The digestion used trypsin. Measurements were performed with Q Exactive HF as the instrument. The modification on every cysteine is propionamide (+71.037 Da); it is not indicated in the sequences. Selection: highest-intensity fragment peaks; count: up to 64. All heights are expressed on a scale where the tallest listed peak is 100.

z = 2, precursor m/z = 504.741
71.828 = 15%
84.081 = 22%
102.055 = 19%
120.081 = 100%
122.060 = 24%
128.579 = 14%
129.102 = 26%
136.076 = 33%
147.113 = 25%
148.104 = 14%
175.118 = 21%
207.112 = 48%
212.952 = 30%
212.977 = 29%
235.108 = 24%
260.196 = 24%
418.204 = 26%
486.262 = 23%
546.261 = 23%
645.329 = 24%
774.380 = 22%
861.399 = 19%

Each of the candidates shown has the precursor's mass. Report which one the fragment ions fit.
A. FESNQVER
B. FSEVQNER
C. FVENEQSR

B
b and y ion matches: 3 for A, 7 for B and 2 for C.

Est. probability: 99%
Fragment assignments:
102.055  immonium E
120.081  immonium F
175.118  y1
207.112  a2
235.108  b2
418.204  y3
546.261  y4
645.329  y5
774.380  y6
861.399  y7